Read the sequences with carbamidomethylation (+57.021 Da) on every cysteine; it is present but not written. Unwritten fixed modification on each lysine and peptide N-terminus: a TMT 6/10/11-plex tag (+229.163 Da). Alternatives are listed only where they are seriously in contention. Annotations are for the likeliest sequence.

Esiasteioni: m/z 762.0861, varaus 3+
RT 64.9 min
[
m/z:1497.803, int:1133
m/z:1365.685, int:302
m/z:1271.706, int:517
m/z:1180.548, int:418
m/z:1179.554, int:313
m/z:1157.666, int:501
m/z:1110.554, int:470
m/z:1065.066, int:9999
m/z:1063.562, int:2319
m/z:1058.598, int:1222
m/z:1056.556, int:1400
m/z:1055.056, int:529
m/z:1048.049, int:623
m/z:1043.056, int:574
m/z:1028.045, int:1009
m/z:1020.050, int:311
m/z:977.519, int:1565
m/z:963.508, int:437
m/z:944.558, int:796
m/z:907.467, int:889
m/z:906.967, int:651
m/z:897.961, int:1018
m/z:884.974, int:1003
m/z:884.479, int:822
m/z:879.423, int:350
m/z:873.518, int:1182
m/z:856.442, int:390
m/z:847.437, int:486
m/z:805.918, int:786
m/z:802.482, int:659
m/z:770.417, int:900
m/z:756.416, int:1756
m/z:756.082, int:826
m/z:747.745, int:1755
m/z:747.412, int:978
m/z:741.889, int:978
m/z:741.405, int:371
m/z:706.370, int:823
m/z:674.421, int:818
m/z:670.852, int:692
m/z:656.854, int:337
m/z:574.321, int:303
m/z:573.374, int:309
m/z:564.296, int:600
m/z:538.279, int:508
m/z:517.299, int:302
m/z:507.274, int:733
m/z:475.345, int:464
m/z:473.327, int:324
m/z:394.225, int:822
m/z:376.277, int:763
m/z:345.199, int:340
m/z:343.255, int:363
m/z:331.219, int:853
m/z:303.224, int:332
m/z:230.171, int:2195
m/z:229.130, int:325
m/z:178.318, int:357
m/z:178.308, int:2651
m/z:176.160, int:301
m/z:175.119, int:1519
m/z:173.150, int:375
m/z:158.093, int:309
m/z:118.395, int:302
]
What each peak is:
230.171  intact tag
756.416  parent-NH3+++
977.519  y18++
175.119  y1
1058.598  y10
873.518  y8
1497.803  y14
897.961  b15-H2O++
741.889  b12++
770.417  b5-NH3
907.467  b15++ isotope
331.219  b1
756.082  parent-H2O+++
706.370  b11++
394.225  b5++
674.421  y6
944.558  y9
805.918  b13++
507.274  b7++
670.852  b10++
802.482  y7
906.967  b15++
564.296  b8++
1271.706  y12
1157.666  y11
847.437  b14-H2O++
1110.554  b8-NH3
963.508  b16++
856.442  b14++
303.224  a1
229.130  y2-NH3
1020.050  b17++
158.093  y1-NH3
573.374  y5
574.321  b3
517.299  b2
Potential peptides:
  TWGGRPENVNAAQTTLLAR [0.99]
Calculated mass: 2283.2287 Da; Mass error: +3.4 ppm; Share of listed intensity explained: 49%; Cleavages seen: 16 of 18; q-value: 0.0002; From protein: Fructose-bisphosphate aldolase 2, chloroplastic (FBA2, Q944G9); Species: Arabidopsis thaliana; Precursor neutral mass: 2283.236 Da; Residues whose order the peaks leave open: G4-R5, P6-E7

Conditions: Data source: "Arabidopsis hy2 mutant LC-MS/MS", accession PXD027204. The sample is from Arabidopsis thaliana. Sample conditions: strain: Col-4; material: seedlings; genotype: wild type; medium: half-strength Murashige and Skoog, 1% sucrose, agar; fraction: 5. Protease for the digest: trypsin. Run on Orbitrap Fusion Lumos, fragmented with HCD.